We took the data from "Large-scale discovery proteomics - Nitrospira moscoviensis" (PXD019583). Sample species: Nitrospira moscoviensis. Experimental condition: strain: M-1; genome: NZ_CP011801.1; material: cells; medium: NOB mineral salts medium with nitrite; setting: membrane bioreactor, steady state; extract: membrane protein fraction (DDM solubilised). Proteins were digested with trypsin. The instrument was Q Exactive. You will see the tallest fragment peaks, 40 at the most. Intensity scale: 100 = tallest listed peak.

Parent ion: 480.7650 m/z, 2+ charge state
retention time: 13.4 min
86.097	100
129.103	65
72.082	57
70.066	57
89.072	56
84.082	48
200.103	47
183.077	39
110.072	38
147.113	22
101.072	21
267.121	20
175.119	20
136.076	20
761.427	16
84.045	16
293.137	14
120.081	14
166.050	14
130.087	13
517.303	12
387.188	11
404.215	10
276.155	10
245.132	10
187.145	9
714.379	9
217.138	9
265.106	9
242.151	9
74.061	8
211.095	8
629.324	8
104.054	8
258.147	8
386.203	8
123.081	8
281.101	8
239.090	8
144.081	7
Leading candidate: AQMLLQEK [0.99]
Mods: none
Chemical formula: C41H73N11O13S
Mass error: +4.6 ppm
From protein: Putative Heavy metal efflux system, membrane fusion protein (NITMOv2_2615, A0A0K2GDK0)
Residues: 187-194
Precursor neutral mass: 959.515 Da
Peak labels: 84.045 immonium E-H2O; 84.082 immonium K-NH3; 86.097 immonium L/I; 101.072 immonium Q; 104.054 immonium M; 129.103 y1-H2O; 130.087 y1-NH3; 147.113 y1; 183.077 b2-NH3; 200.103 b2; 258.147 y2-H2O; 276.155 y2; 386.203 y3-H2O; 387.188 y3-NH3; 404.215 y3; 517.303 y4; 761.427 y6